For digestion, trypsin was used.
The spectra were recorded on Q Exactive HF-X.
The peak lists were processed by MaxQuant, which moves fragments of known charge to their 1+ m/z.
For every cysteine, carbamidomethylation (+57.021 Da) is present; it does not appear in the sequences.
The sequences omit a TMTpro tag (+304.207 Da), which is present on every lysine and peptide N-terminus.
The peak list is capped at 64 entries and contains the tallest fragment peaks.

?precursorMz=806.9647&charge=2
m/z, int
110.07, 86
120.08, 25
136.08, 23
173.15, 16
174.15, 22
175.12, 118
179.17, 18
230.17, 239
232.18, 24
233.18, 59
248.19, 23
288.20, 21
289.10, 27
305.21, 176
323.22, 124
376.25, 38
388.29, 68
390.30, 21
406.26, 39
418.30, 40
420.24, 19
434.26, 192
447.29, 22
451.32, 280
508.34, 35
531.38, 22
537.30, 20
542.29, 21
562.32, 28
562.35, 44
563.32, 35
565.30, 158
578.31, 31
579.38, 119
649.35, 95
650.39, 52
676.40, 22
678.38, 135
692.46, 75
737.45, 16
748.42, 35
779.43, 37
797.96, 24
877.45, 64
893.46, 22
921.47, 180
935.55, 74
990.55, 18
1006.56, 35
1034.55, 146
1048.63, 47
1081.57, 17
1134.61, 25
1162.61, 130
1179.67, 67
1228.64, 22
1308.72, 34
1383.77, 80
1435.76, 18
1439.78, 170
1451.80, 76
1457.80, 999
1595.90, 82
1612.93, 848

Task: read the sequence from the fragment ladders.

Converting the precursor at m/z 806.9647 (2+) to neutral mass gives 1611.915 Da.

From the C-terminus, the y series, with water plus one proton (19.018) as its origin:
y1 451.32: +432.30 = K(+304.21)
y2 579.38: +128.06 = Q
y3 692.46: +113.08 = L/I
y5 935.55: +243.09 = a gap that could be D + Q, or E + N, or G + W
y6 1048.63: +113.08 = L/I
y7 1179.67: +131.04 = M
The whole peptide (MH+) lies 433.25 above the last y ion, matching E with the terminal +304.21

Starting from a proton (1.007), the b series reads from the N-terminus:
b1 434.26: +433.25 = E with the terminal +304.21
b2 565.30: +131.04 = M
b3 678.38: +113.08 = L/I
b5 921.47: +243.09 = a gap that could be D + Q, or E + N, or G + W
b6 1034.55: +113.08 = L/I
b7 1162.61: +128.06 = Q
From the end of the b ladder to the whole peptide (MH+, less water): 432.30 = K(+304.21)

Putting the steps together: EML[243.09]LQK. This is not a full sequence. Each L may be isoleucine.

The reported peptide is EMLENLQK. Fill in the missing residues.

The gap of 243.09 is EN, calculated 243.086.
Its calculated mass is 1611.915 Da, and the precursor gives 1611.915.

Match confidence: 99%
Peak identities: 1612.93 (prec), 451.32 (y1), 434.26 (b1), 921.47 (b5), 305.21 (tag ion), 565.30 (b2), 1034.55 (b6), 678.38 (b3), 1162.61 (b7), 579.38 (y2), 692.46 (y3), 935.55 (y5), 1179.67 (y7), 650.39 (a3), 1048.63 (y6), 562.35 (y2-NH3), 406.26 (a1), 1006.56 (a6), 1134.61 (a7), 797.96 (prec-H2O^2), 537.30 (a2)